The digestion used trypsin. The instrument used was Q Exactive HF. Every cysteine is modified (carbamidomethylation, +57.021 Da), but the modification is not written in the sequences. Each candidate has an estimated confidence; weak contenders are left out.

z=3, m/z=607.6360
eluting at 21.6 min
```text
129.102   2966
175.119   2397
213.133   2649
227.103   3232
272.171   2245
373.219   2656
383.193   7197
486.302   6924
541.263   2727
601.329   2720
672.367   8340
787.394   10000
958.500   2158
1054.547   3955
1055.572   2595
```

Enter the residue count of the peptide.
It contains 16 residues.

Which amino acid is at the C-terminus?
Arginine, written R.

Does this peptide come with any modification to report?
Yes. To report: oxidation on M4.

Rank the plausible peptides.
KQHM(ox)PEPGLDADLTPR
Estimated confidence: near certain

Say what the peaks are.
787.394: y7
672.367: y6
383.193: int(PGLD)
486.302: y4
1054.547: y10
227.103: int(PE)
601.329: y5
373.219: y3
175.119: y1
272.171: y2

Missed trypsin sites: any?
1 in total, after K1.

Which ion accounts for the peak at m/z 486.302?
m/z 486.302 corresponds to y4, i.e. the last 4 residues (LTPR), charge 1+.

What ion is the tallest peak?
The ion y7 gives the peak at m/z 787.394; it corresponds to the last 7 residues (DADLTPR), charge 1+.